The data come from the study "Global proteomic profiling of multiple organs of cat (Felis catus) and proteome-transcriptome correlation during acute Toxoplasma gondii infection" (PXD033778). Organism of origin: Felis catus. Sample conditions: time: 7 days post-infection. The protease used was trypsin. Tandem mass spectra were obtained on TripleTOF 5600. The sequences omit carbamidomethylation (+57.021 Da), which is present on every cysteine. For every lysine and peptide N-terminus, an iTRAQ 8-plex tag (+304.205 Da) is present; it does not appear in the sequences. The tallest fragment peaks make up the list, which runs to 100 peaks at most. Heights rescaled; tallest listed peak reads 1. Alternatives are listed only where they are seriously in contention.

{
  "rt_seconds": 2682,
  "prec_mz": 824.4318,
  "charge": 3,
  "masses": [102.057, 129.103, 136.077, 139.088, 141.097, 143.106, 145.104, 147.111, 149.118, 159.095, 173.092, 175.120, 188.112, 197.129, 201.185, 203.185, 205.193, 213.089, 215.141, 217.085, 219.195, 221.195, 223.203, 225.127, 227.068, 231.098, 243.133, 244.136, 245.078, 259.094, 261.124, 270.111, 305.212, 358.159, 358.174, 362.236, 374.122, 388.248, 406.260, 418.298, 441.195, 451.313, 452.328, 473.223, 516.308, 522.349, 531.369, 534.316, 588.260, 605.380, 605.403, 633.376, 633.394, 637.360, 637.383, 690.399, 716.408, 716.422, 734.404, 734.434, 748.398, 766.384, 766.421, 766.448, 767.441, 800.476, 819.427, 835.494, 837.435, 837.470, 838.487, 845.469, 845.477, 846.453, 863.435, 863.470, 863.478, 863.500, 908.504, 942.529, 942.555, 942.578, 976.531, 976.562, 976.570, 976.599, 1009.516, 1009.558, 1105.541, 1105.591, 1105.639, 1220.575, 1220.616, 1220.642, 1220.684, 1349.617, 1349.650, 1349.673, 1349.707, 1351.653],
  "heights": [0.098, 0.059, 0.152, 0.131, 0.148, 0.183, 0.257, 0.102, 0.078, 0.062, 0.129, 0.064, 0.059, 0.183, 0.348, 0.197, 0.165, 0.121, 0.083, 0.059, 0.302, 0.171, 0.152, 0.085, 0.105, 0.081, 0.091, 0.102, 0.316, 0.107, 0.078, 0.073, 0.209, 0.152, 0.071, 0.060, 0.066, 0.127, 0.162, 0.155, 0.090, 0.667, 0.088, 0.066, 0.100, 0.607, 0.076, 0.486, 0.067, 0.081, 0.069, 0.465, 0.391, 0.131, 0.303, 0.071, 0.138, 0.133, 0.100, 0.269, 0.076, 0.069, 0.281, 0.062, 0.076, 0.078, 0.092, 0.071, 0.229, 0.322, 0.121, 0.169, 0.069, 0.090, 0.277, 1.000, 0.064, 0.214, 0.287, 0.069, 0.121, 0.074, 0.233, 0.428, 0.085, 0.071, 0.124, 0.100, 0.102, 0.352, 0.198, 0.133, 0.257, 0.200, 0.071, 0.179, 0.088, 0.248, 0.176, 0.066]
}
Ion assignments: 305.212 = intact tag | 358.159 = internal LED | 374.122 = internal EDE | 406.260 = b1 | 451.313 = y1 | 473.223 = internal TELE | 516.308 = b2-18 | 522.349 = y2 | 534.316 = b2 | 605.403 = a3 | 633.394 = b3 | 637.383 = y3 | 716.422 = b4-18 | 734.434 = b4 | 766.421 = y4 | 837.470 = y5 | 845.469 = b5-18 | 846.453 = b5-17 | 863.478 = b5 | 908.504 = y6 | 976.562 = b6 | 1009.558 = y7 | 1105.591 = b7 | 1220.642 = b8 | 1349.673 = b9
Suggested sequence: TQVTELEDELTAAEDAK (very high, 99%)
PTMs: only the fixed ones | Molecular formula: C91[13C]14H175N25[15N]2O40 | Calculated mass: 2470.2900 Da | Mass error: -6.6 ppm | From protein: Myosin heavy chain 14 (MYH14, A0ABI8A7B1) | Species: Felis catus | Measured neutral mass: 2470.274 Da | Order taken from the database: none